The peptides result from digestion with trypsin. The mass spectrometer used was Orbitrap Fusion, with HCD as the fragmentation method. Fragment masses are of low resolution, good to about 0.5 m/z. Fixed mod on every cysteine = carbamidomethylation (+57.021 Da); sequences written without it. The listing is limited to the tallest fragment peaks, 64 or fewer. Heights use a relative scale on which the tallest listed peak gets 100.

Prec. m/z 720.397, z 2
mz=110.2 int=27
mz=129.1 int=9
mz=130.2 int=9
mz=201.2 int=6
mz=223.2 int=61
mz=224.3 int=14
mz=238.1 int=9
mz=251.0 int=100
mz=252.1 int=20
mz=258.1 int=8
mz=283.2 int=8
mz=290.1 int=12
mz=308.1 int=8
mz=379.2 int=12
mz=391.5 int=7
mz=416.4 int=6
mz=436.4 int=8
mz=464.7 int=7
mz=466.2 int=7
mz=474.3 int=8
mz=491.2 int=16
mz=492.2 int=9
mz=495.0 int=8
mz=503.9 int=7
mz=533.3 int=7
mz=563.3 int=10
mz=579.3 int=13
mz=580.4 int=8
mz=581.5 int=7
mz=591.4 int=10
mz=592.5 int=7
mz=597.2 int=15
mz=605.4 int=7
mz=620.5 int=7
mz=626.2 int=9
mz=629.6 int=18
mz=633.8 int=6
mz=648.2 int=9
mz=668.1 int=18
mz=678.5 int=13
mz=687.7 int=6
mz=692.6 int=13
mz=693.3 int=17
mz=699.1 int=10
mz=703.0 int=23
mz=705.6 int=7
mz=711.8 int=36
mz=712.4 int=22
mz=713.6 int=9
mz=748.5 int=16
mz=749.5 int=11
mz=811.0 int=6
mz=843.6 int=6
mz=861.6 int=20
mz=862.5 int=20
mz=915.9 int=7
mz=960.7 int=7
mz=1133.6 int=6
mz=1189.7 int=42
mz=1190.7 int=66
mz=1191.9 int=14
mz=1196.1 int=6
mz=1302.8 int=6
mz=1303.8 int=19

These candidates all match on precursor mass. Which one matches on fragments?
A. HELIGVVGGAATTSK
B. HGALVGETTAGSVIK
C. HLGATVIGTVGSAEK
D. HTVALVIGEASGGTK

C. Matching the b and y ions to the spectrum gives 6 for A, 2 for B, 13 for C and 2 for D.

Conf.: 99%
Peak annotations:
y5	491.2
y8	748.5
y9	861.6
y10	960.7
y13	1189.7
y14	1302.8
b2	251.0
b3	308.1
b4	379.2
b6	579.3
b8	749.5
b11(2+)	503.9
y1-H2O	129.1
y5-NH3	474.3
y9-H2O	843.6
a2	223.2
precursor-H2O(2+)	711.8